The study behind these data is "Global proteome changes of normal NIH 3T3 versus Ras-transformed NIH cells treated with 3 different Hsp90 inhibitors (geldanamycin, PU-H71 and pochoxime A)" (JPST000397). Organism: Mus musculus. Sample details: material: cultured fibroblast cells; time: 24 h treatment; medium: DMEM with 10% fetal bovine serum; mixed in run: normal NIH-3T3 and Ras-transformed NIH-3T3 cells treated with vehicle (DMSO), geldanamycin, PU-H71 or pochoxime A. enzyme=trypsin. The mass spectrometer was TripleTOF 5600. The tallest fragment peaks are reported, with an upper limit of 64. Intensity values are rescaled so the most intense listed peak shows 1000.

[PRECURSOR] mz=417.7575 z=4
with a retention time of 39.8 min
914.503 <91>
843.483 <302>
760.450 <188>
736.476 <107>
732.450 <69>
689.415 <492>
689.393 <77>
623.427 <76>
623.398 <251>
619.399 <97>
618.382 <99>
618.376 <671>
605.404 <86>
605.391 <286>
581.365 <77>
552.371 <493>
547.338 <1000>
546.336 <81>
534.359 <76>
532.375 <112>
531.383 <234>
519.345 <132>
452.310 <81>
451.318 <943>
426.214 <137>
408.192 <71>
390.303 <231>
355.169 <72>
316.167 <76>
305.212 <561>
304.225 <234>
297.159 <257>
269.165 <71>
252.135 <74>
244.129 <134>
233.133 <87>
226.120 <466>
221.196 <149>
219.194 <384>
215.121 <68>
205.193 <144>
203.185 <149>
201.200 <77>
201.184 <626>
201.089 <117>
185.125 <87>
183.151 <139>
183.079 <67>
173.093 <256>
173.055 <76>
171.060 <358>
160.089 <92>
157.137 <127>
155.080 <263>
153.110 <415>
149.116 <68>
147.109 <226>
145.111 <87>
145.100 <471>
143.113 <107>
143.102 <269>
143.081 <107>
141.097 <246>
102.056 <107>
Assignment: [+304.2054]-LEAAATALATK[+304.2054] 99%
PTMs: an iTRAQ 8-plex tag on the N-terminus and an iTRAQ 8-plex tag on K11
Chemical formula: C60[13C]14H130N18[15N]2O22
Intensity explained: 47%
Cleavages seen: 8 of 10
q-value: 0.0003
From protein: Large ribosomal subunit protein uL4 (Rpl4, Q9D8E6)
Position in protein: 354-364
Order not fixed by the main ion series: L1-E2, T6-A7
Peaks accounted for: 547.338 [b(2)] | 451.318 [y(1)] | 618.376 [b(3)] | 305.212 [cleaved tag] | 552.371 [y(2)] | 689.415 [b(4)] | 226.120 [internal AAT-H2O] | 843.483 [b(6)-H2O] | 605.391 [y(3)-H2O] | 623.398 [y(3)] | 390.303 [a(1)] | 760.450 [b(5)] | 244.129 [internal AAT] | 519.345 [a(2)] | 102.056 [imm. E] | 736.476 [y(4)] | 534.359 [y(2)-H2O] | 732.450 [a(5)]